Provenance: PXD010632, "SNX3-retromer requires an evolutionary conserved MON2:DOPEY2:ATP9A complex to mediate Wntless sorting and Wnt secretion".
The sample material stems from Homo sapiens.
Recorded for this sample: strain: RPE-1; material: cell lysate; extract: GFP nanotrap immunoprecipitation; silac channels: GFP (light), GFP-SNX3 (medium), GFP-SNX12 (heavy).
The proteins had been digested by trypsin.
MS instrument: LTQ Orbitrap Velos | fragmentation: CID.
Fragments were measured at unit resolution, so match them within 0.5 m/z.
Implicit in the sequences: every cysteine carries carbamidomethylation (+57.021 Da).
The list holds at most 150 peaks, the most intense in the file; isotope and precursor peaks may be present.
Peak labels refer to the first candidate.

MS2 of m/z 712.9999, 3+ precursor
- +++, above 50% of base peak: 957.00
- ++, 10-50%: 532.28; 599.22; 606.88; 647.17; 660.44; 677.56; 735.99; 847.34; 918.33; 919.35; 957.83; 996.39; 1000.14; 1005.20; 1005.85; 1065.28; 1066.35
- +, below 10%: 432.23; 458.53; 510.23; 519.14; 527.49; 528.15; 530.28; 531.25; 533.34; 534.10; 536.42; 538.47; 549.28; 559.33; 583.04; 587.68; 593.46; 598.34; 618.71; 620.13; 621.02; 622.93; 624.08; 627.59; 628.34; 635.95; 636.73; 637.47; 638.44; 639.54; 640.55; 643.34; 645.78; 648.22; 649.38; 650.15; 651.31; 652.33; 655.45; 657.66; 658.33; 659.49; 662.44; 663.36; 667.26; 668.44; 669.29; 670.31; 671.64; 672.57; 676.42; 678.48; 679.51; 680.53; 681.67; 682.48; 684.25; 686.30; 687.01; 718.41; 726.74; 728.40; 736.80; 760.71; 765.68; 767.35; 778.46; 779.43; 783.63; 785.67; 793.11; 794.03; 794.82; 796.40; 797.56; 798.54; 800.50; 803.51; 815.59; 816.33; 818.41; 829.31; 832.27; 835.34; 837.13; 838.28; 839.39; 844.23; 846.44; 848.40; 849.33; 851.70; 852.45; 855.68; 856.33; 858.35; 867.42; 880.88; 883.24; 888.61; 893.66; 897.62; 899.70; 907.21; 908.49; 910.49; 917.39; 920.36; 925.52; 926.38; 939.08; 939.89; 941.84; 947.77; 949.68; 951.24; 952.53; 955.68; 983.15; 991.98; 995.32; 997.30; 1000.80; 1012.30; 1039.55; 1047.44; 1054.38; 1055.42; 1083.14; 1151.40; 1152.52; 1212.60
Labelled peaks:
532.28 y4
647.17 y5 +D
847.34 y7 +EA
918.33 y8 +A
1054.38 y9 +K[Label:13C(6)15N(2)]
1212.60 y11 +SA
606.88 y11++
671.64 y12++ +E
735.99 y13++ +E
908.49 y16++ +TED
957.00 y17++ +P
796.40 b7
1012.30 b9 +ES
803.51 b15++
662.44 y12-H2O++
1065.28 b10-H2O
533.34 y4 iso1
797.56 b7 iso1
848.40 y7 iso1
919.35 y8 iso1
1055.42 y9 iso1
Assignment: HSPTEDEESAK[Label:13C(6)15N(2)]AEADAYIR[Label:13C(6)15N(4)]
Reliability: very high
Formula: C76[13C]12H135N19[15N]6O36
Monoisotopic mass: 2135.9726 Da
Mass error: +2.5 ppm
Bond coverage: 11 of 18
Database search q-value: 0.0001
Neutral mass: 2135.978 Da